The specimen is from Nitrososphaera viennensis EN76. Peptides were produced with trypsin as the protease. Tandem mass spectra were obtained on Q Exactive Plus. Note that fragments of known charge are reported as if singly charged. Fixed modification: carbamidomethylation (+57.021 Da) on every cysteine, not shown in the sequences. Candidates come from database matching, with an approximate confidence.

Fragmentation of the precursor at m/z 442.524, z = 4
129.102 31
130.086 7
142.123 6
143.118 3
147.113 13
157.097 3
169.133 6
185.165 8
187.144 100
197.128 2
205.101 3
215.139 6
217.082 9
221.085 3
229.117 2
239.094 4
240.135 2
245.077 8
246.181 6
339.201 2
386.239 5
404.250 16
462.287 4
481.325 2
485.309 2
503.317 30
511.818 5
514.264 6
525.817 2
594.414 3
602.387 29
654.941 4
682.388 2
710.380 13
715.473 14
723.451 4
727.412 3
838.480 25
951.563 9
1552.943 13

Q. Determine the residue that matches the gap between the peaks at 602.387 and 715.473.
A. The gap amounts to 113.086; the matching residue is leucine or isoleucine (L/I) at residue mass 113.084.

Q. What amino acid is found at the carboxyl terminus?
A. K (lysine).

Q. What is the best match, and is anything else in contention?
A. TIDELRPVKIVVGTVK
Confidence: confident

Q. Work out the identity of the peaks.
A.
129.102  y(1)-H2O
130.086  y(1)-NH3
147.113  y(1)
157.097  VG internal
187.144  a(2)
197.128  b(2)-H2O
215.139  b(2)
217.082  DE-CO internal
229.117  ID internal
245.077  DE internal
246.181  y(2)
386.239  y(4)-H2O
404.250  y(4)
481.325  RPVK internal
485.309  y(5)-H2O
503.317  y(5)
514.264  DELR internal
602.387  y(6)
654.941  y(12)++
710.380  b(6)-H2O
715.473  y(7)
1552.943  y(14)

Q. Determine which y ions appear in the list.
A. y1, y2, y4, y5, y6, y7, y12 and y14.

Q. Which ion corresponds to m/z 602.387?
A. Peak m/z 602.387 -> y(6): the last 6 residues (VVGTVK), charge 1+.

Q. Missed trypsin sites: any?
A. Total missed: 1 (after K9).